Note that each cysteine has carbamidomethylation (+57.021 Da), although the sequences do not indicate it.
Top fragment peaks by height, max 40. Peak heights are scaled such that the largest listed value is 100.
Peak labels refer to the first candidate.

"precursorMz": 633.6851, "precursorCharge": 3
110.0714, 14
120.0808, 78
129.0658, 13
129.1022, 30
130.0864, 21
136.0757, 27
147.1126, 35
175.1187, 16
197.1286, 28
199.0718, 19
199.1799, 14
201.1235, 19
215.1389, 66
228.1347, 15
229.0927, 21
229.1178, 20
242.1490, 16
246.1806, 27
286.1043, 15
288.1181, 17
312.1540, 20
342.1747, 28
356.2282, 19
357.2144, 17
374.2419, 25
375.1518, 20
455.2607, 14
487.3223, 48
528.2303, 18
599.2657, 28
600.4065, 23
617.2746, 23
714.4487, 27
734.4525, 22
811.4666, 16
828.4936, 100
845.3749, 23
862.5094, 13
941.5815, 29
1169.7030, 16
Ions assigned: 129.1022 = y1-H2O, 130.0864 = y1-NH3, 147.1126 = y1, 201.1235 = internal IS, 215.1389 = a2, 228.1347 = internal IN, 229.0927 = internal NN, 229.1178 = internal ID, 242.1490 = internal LQ, 246.1806 = y2, 288.1181 = internal SEA, 312.1540 = b3-H2O, 342.1747 = internal INN, 356.2282 = y3-H2O, 357.2144 = y3-NH3, 374.2419 = y3, 375.1518 = internal SSEA, 455.2607 = internal LINN, 487.3223 = y4, 528.2303 = b5-H2O, 599.2657 = b6-H2O, 600.4065 = y5, 617.2746 = b6, 714.4487 = y6, 811.4666 = y7-NH3, 828.4936 = y7, 845.3749 = b8, 941.5815 = y8
Possible sequences:
1) EISSEAIDLINNLLQVK, 0.99
PTMs: none
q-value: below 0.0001
From protein: Serine/threonine-protein kinase D3 (Prkd3, Q8K1Y2)
Location: 799-815
Species: Mus musculus
Precursor neutral mass: 1898.033 Da
Order not shown by the fragments: E1-A6, I7-D8

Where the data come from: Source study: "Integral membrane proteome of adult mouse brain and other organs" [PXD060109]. The sample originates from Mus musculus. Conditions of this sample: genotype: wild type; material: lung; extract: integral membrane fraction (carbonate-extracted); time: adult. The sample was digested using trypsin.